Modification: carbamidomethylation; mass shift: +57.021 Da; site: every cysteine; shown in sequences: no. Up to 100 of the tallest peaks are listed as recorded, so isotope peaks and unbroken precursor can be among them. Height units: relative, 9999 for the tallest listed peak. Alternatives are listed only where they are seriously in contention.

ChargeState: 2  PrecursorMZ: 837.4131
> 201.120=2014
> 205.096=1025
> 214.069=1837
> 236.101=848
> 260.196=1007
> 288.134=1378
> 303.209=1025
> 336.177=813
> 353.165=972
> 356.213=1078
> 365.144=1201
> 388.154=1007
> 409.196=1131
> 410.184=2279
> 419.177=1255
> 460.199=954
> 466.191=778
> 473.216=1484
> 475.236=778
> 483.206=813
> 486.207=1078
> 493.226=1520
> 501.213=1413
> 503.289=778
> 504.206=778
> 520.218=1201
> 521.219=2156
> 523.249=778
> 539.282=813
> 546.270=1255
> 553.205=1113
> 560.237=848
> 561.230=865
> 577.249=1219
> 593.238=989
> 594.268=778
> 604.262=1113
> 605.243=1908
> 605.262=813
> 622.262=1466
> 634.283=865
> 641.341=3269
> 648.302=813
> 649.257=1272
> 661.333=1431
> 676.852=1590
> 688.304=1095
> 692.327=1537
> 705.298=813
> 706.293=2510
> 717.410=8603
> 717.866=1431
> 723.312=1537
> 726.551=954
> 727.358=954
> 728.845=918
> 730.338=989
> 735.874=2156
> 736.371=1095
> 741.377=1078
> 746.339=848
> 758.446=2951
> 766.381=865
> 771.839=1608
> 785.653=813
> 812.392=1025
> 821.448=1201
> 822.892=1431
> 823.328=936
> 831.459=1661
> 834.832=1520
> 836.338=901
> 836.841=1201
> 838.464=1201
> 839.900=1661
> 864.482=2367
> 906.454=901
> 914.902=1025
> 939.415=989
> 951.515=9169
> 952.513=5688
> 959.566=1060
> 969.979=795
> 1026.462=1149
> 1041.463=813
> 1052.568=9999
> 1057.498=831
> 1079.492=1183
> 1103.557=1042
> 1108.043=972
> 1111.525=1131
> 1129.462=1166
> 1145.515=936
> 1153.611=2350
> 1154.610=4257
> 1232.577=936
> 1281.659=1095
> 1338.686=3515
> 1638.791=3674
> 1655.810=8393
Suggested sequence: GFMGQTTSFNETLIK [near certain, 99%]
Molecular formula: C74H116N18O24S
Theoretical neutral mass: 1672.8131 Da
Bond coverage: 9 of 14
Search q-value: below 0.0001
Source protein: Asparagine synthetase B (SAMN05444388_10314, A0A1M5KC50)
Protein positions: 328-342
Protein's organism: Flavobacterium johnsoniae
Explained peaks: 1052.57 = y9; 951.52 = y8; 717.41 = y6; 952.51 = y8 isotope; 1338.69 = y12; 641.34 = y11++; 706.29 = b7-NH3; 864.48 = y7; 1153.61 = y10; 521.22 = b5; 605.24 = b6-NH3; 723.31 = b7; 493.23 = a5; 622.26 = b6; 661.33 = y12-NH3++; 604.26 = b6-H2O; 1281.66 = y11; 205.10 = b2; 260.20 = y2; 939.42 = b9-H2O; 605.26 = b6-H2O isotope; 705.30 = b7-H2O; 594.27 = a6

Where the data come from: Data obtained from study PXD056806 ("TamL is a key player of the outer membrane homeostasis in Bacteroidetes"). Sample: Flavobacterium johnsoniae. The sample: medium: CYE medium. The enzyme used for digestion was trypsin. MS instrument: timsTOF Pro.